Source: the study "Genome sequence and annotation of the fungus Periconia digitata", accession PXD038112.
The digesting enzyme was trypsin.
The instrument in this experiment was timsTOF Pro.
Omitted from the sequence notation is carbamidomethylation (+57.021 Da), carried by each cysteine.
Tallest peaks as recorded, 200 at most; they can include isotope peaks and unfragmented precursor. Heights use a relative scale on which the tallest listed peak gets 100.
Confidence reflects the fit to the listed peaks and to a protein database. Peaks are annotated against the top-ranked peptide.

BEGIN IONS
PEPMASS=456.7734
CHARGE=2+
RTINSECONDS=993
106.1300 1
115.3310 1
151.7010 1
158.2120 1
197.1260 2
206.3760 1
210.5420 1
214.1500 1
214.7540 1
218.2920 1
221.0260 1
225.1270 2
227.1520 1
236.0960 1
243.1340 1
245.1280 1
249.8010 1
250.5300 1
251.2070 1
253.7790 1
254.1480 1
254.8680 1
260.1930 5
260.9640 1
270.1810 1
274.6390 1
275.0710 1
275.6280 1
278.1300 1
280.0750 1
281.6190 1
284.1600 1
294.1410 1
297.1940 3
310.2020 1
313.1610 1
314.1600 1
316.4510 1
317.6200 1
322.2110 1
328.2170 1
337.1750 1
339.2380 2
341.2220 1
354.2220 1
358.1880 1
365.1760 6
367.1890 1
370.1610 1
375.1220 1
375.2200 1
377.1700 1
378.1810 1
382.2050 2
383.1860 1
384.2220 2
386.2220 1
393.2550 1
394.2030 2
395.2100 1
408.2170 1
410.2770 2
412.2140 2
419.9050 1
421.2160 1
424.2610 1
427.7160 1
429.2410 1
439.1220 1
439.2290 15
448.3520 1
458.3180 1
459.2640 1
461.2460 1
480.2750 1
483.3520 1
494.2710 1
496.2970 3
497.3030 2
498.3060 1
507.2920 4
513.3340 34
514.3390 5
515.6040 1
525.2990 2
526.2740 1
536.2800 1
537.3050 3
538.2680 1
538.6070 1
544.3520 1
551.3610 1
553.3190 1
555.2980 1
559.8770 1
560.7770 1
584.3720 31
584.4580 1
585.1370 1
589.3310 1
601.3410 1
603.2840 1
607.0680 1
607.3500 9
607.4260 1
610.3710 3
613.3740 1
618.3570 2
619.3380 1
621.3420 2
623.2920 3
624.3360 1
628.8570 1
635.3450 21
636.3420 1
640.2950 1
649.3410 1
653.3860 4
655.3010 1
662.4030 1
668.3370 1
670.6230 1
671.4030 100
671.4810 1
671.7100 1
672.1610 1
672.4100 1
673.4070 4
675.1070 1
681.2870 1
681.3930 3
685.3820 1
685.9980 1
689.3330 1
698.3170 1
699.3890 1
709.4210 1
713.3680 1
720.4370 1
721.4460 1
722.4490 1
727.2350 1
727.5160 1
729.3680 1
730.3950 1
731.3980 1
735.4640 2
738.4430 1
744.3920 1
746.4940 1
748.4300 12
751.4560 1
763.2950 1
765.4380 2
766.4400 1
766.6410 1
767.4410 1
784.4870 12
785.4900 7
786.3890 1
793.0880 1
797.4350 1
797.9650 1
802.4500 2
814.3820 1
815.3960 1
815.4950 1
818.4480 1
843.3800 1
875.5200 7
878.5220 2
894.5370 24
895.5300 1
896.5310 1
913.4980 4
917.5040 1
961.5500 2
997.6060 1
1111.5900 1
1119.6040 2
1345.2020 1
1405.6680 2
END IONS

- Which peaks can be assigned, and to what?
  260.1930 is y(2), 513.3340 is y(5), 584.3720 is y(6), 671.4030 is y(7), 784.4870 is y(8), 653.3860 is y(7)-H2O, 382.2050 is b(4)-H2O, 383.1860 is b(4)-NH3, 439.2290 is b(5)-H2O, 536.2800 is b(6)-H2O, 635.3450 is b(7)-H2O, 748.4300 is b(8)-H2O, 214.1500 is a(2), 197.1260 is internal-PV, 254.1480 is internal-GPV, 514.3390 is y(5) iso1, 785.4900 is y(8) iso1

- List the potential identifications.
  QLSAGPVLK
Certainty: 99%

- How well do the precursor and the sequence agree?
  Computed m/z 456.7793, giving -12.9 ppm error.